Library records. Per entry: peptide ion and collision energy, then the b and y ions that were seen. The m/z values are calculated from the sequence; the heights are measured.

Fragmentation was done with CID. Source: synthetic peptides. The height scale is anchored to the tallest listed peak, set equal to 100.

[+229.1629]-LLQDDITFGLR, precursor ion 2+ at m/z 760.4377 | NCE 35
343.25 : 25 = b1
345.22 : 3 = y3
456.34 : 18 = b2
492.29 : 5 = y4
584.40 : 14 = b3
593.34 : 7 = y5
699.42 : 60 = b4
706.42 : 100 = y6
814.45 : 97 = b5
821.45 : 59 = y7
927.53 : 15 = b6
936.48 : 15 = y8
1028.58 : 12 = b7
1064.54 : 19 = y9
1175.65 : 5 = b8
1177.62 : 35 = y10
1232.67 : 11 = b9
1345.76 : 9 = b10

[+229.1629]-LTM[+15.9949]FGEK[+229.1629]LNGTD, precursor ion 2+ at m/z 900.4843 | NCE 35
343.25 : 18 = b1
444.30 : 18 = b2
591.34 : 12 = b3
641.37 : 41 = b7++
697.91 : 100 = b8++
738.41 : 18 = b4
754.93 : 76 = b9++
783.44 : 29 = b10++
833.97 : 41 = b11++
876.50 : 18 = y6
924.47 : 24 = b6
1062.56 : 12 = y8
1209.63 : 12 = y9
1281.73 : 6 = b7
1394.81 : 29 = b8
1457.71 : 6 = y11

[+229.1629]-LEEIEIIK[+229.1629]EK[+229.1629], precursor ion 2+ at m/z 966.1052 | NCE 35
343.25 : 13 = b1
376.28 : 25 = y1
472.30 : 34 = b2
505.32 : 20 = y2
544.88 : 9 = y5++
601.34 : 67 = b3
609.40 : 4 = y6++
665.94 : 14 = y7++
713.95 : 18 = b8++
714.42 : 44 = b4
730.46 : 17 = y8++
778.47 : 30 = b9++
794.98 : 10 = y9++
843.47 : 100 = b5
862.58 : 77 = y3
956.55 : 29 = b6
975.66 : 41 = y4
1069.63 : 34 = b7
1088.74 : 52 = y5
1217.79 : 50 = y6
1330.87 : 34 = y7
1426.89 : 19 = b8
1459.91 : 23 = y8
1555.93 : 23 = b9
1588.96 : 21 = y9

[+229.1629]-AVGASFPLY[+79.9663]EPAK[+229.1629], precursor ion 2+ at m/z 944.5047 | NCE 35
301.21 : 7 = b1
376.28 : 21 = y1
400.28 : 14 = b2
447.31 : 2 = y2
457.30 : 15 = b3
528.33 : 26 = b4
544.37 : 49 = y3
563.79 : 2 = y7++
615.37 : 32 = b5
673.41 : 12 = y4
716.36 : 4 = y10++
744.87 : 38 = y11++
762.43 : 58 = b6
794.40 : 1 = y12++
859.49 : 3 = b7
916.44 : 16 = y5
972.57 : 6 = b8
1029.52 : 7 = y6
1126.57 : 100 = y7
1215.60 : 10 = b9
1273.64 : 21 = y8
1344.64 : 28 = b10
1360.68 : 17 = y9
1431.71 : 4 = y10
1488.73 : 13 = y11
1512.73 : 12 = b12
1587.80 : 5 = y12

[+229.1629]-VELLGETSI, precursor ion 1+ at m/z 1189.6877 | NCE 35
458.28 : 36 = b2
571.37 : 45 = b3
684.45 : 59 = b4
741.47 : 31 = b5
861.46 : 1 = y8
870.51 : 100 = b6
971.56 : 61 = b7
1058.59 : 34 = b8

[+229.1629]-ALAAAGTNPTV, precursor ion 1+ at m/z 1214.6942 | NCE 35
414.29 : 12 = b2
485.33 : 24 = b3
556.37 : 34 = b4
627.40 : 35 = b5
659.34 : 2 = y7
684.42 : 20 = b6
730.37 : 2 = y8
785.47 : 28 = b7
899.51 : 100 = b8
914.49 : 1 = y10
996.57 : 5 = b9
1097.62 : 14 = b10

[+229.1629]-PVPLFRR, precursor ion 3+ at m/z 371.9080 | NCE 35
166.11 : 1 = y2++
175.12 : 33 = y1
239.65 : 8 = y3++
327.22 : 3 = b1
331.22 : 7 = y2
344.72 : 41 = y5++
394.25 : 3 = y6++
426.29 : 100 = b2
470.30 : 68 = b6++
478.29 : 69 = y3
591.37 : 5 = y4
636.43 : 13 = b4
688.43 : 8 = y5
783.50 : 4 = b5

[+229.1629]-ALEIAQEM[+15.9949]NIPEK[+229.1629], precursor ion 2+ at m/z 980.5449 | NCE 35
301.21 : 2 = b1
376.28 : 16 = y1
414.29 : 4 = b2
505.32 : 2 = y2
543.33 : 20 = b3
602.37 : 100 = y3
656.42 : 16 = b4
715.46 : 6 = y4
727.46 : 16 = b5
829.50 : 6 = y5
830.44 : 2 = y12++
855.51 : 14 = b6
984.56 : 6 = b7
1105.58 : 6 = y7
1131.59 : 4 = b8
1233.63 : 6 = y8
1245.63 : 10 = b9
1304.67 : 10 = y9
1358.72 : 51 = b10
1417.76 : 4 = y10
1546.80 : 2 = y11
1584.81 : 4 = b12

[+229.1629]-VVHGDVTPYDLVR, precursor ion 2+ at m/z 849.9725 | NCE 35
329.24 : 45 = b1
387.27 : 43 = y3
428.31 : 44 = b2
469.27 : 2 = b7++
502.30 : 3 = y4
565.37 : 27 = b3
599.33 : 1 = b9++
622.39 : 9 = b4
636.32 : 12 = y11++
656.84 : 29 = b10++
665.36 : 8 = y5
685.86 : 7 = y12++
713.38 : 12 = b11++
737.41 : 96 = b5
762.41 : 33 = y6
836.48 : 16 = b6
863.46 : 16 = y7
937.53 : 18 = b7
962.53 : 100 = y8
1077.56 : 12 = y9
1134.58 : 66 = y10
1197.65 : 4 = b9
1271.64 : 63 = y11
1312.67 : 46 = b10
1370.71 : 43 = y12
1425.76 : 4 = b11
1524.83 : 14 = b12

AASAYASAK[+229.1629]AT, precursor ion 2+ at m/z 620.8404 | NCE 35
230.11 : 2 = b3
301.15 : 2 = b4
464.21 : 10 = b5
470.77 : 3 = y7++
506.29 : 2 = y8++
525.79 : 100 = b9++
535.25 : 14 = b6
548.36 : 25 = y3
549.80 : 19 = y9++
561.31 : 74 = b10++
585.32 : 2 = y10++
693.32 : 8 = b8
706.43 : 24 = y5
777.47 : 20 = y6
940.53 : 7 = y7
1050.58 : 1 = b9